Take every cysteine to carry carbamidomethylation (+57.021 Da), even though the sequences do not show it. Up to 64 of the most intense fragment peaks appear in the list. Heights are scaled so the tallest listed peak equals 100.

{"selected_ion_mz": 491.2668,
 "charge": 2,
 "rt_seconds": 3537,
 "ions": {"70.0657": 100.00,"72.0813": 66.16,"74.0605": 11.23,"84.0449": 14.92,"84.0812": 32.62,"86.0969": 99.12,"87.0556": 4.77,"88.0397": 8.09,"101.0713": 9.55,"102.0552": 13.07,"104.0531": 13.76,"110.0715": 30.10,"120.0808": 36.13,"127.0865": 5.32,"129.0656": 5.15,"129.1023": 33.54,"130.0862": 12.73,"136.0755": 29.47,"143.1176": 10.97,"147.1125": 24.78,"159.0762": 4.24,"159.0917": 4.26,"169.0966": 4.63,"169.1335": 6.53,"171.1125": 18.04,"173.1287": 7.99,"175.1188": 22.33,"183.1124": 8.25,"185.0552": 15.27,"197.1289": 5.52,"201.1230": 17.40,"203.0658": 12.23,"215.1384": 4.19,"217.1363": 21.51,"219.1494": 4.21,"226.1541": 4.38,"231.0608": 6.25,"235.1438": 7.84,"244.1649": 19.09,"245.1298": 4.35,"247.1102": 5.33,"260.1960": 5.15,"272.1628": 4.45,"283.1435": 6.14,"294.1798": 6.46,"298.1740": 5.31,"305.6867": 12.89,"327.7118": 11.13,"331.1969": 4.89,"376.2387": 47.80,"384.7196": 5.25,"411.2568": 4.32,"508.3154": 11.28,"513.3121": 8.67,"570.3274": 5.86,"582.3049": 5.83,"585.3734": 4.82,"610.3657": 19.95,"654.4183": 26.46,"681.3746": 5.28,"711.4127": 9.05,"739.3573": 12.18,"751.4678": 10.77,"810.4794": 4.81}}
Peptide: DDPPVTLPK 95%
Modified residues: none | Formula: C44H72N10O15 | Calculated monoisotopic mass: 980.5179 Da | Bonds covered: 4 of 8 | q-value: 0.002 | From protein: Amyloid beta precursor like protein 1 (Aplp1, Q03157) | Position in protein: 521-529 | Precursor neutral mass: 980.519 Da | Order taken from the database: P4-L7
Labelled peaks: immonium P (70.0657), immonium V (72.0813), immonium T (74.0605), immonium K-NH3 (84.0812), immonium L/I (86.0969), a1 (88.0397), y1-H2O (129.1023), y1-NH3 (130.0862), y1 (147.1125), internal PV-CO (169.1335), internal VT-CO (173.1287), internal VT-H2O (183.1124), internal PV (197.1289), internal VT (201.1230), a2 (203.0658), internal TL (215.1384), y2-H2O (226.1541), b2 (231.0608), y2 (244.1649), internal PPV (294.1798), internal PVT (298.1740), y6^2 (327.7118), y7^2 (376.2387), internal PVTL (411.2568), internal PPVTL (508.3154), y6 (654.4183), y7 (751.4678)

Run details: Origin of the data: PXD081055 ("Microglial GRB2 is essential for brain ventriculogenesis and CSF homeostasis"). Sample: Mus musculus. Sample conditions: material: whole brain; genotype: wild type (Grb2 fl/fl control). Proteins were proteolysed with trypsin. Tandem mass spectra were obtained on Q Exactive Plus by means of HCD fragmentation.